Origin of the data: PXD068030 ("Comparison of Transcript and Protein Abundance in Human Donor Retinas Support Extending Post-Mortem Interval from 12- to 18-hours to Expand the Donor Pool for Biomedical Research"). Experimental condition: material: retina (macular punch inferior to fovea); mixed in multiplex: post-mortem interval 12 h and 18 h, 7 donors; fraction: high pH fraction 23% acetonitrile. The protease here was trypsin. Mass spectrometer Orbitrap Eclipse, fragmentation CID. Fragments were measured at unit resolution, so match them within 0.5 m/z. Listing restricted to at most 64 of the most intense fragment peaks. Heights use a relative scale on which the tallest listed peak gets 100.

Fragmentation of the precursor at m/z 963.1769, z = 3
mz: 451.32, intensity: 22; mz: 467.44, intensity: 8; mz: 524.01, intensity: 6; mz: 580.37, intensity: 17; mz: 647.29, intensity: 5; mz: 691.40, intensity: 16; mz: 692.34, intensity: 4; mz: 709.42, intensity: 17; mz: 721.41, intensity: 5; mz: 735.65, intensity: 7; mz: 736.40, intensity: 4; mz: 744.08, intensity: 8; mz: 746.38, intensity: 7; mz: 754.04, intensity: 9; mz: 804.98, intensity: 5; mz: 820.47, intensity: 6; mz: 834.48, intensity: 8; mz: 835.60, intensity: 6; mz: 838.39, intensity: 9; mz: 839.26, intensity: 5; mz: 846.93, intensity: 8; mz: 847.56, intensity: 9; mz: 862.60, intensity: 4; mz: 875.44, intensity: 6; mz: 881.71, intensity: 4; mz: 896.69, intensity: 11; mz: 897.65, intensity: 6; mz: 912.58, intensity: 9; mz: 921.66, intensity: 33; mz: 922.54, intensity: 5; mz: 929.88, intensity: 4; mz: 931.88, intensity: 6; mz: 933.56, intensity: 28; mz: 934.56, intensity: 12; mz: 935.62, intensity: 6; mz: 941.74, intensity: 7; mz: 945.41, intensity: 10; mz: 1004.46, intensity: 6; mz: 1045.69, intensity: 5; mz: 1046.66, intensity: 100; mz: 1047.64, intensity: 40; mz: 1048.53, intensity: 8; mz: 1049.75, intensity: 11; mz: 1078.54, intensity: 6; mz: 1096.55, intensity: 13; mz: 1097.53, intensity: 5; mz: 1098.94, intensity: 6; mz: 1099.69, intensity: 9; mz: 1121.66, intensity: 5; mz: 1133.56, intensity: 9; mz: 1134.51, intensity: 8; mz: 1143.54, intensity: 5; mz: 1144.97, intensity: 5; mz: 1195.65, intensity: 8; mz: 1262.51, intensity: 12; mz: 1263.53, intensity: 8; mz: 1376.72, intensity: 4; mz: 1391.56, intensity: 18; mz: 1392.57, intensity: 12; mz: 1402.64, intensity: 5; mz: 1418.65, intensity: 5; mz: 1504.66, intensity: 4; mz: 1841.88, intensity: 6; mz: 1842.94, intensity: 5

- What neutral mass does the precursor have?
  Subtract 1.00728 from the m/z and multiply the result by 3: 2886.509 Da.

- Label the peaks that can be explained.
  451.32 (y1 +K(tmtpro)), 580.37 (y2 +E), 709.42 (y3 +E), 838.39 (y4 +E), 1096.55 (y6 +EE), 1195.65 (y7 +V), 1841.88 (y12), 921.66 (y12 2+), 721.41 (b4), 834.48 (b5 +L), 933.56 (b6 +V), 467.44 (b6 2+), 1046.66 (b7 +I), 754.04 (b11 2+), 846.93 (b12 2+ +W), 896.69 (b13 2+ +V), 1078.54 (y6-H2O), 912.58 (y12-H2O 2+), 691.40 (y3-H2O or y8 2+), 839.26 (y4 13C), 934.56 (b6 13C), 1047.64 (b7 13C), 1097.53 (y6 13C), 1842.94 (y12 13C)

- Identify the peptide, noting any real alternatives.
  (tmtpro)-VTSELVIPSEFWVEEEEEK(tmtpro) - very strong

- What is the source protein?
  E3 ubiquitin-protein ligase makorin-3 (MKRN3, Q13064), residues 366 to 384.

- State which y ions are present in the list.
  y1, y2, y3, y4, y6, y7 and y12.

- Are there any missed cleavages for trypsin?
  Missed sites: 0.